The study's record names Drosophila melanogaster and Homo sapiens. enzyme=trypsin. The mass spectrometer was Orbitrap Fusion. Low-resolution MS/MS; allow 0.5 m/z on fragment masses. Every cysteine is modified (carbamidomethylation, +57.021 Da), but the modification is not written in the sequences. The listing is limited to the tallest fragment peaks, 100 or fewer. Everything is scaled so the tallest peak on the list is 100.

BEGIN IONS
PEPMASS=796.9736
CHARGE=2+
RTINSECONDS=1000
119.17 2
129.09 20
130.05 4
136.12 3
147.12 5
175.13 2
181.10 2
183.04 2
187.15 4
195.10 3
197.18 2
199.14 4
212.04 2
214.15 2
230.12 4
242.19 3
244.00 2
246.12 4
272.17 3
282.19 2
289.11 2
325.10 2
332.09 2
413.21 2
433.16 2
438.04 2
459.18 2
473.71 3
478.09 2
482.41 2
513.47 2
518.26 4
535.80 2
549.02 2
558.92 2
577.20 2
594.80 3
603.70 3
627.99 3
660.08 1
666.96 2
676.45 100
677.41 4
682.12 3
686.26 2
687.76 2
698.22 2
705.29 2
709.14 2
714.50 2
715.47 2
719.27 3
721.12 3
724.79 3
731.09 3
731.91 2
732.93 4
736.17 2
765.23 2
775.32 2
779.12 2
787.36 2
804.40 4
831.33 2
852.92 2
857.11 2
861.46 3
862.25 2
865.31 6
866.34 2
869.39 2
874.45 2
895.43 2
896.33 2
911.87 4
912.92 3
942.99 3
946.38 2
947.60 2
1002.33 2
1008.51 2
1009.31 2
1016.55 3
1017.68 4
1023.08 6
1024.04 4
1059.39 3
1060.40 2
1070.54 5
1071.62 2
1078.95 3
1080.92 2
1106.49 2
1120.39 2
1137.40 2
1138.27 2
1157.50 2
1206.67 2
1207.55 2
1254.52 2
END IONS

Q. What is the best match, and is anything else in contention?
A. KLPPSPVVQSTAAAVK
Confidence: confident

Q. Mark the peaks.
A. y1-H2O at 129.09; y1 at 147.12; b2 at 242.19; y2 at 246.12; y13++ at 627.99; y14++ at 676.45; b7 at 719.27; y15++ at 732.93; y8 at 775.32; b10-NH3 at 1016.55; y11 at 1070.54; y11 iso1 at 1071.62

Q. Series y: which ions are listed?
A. y1, y2, y8, y11, y13, y14 and y15.